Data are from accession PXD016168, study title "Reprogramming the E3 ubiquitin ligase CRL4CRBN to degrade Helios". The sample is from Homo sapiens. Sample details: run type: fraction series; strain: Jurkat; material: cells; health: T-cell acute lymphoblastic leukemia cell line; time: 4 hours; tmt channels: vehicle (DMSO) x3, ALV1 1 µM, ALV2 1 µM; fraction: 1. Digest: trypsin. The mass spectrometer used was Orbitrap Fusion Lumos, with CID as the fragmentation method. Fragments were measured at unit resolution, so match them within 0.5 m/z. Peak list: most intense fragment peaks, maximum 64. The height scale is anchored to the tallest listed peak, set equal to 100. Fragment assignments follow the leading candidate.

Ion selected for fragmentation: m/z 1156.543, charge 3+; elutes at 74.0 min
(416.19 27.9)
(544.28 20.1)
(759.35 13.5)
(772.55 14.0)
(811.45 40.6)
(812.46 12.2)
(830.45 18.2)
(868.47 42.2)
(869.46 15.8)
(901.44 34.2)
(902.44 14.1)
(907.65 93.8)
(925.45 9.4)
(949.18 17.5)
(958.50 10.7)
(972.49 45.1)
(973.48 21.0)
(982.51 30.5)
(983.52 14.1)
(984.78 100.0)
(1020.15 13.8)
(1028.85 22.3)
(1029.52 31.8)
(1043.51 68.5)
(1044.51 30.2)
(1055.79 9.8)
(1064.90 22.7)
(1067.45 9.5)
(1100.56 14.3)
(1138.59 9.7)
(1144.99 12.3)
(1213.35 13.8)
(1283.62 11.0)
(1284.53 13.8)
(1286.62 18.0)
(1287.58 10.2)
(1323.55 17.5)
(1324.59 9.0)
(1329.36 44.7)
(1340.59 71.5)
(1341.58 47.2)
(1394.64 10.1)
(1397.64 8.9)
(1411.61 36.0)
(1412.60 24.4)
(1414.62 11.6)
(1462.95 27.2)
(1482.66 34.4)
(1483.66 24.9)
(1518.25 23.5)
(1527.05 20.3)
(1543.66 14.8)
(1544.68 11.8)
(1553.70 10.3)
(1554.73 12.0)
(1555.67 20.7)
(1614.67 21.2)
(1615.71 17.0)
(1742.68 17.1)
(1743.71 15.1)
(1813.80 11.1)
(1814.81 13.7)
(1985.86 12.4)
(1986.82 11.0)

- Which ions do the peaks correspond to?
  416.19 [y4], 544.28 [y5], 811.45 [y8], 868.47 [y9], 982.51 [y10], 1283.62 [y13], 1340.59 [y14], 1411.61 [y15], 1482.66 [y16], 1553.70 [y17], 1213.35 [y26++], 1284.53 [y28++], 759.35 [b5], 830.45 [b6], 901.44 [b7], 972.49 [b8], 1043.51 [b9], 1100.56 [b10], 1286.62 [b12], 1414.62 [b13], 1543.66 [b14], 772.55 [b14++], 1614.67 [b15], 1742.68 [b16], 1813.80 [b17], 907.65 [b17++], 1985.86 [b19], 1028.85 [b20++], 1064.90 [b21++], 1329.36 [b27++], 1462.95 [b30++], 1527.05 [b31++], 1323.55 [y14-NH3], 1394.64 [y15-NH3], 949.18 [b18-H2O++], 984.78 [b19-H2O++], 1020.15 [b20-H2O++], 1555.67 [y34++ or b32++], 812.46 [y8 iso1], 869.46 [y9 iso1], 902.44 [b7 iso1], 973.48 [b8 iso1], 983.52 [y10 iso1], 1044.51 [b9 iso1], 1287.58 [b12 iso1], 1324.59 [y14-NH3 iso1], 1341.58 [y14 iso1], 1412.60 [y15 iso1], 1483.66 [y16 iso1], 1544.68 [b14 iso1], 1615.71 [b15 iso1], 1743.71 [b16 iso1], 1814.81 [b17 iso1], 1986.82 [b19 iso1]

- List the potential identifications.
  #1 (tmt)-EAEAEAAAAGGEQEAQATAAAGEGDNGPGLQGPSR (very high, 99%)

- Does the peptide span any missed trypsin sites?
  No, none.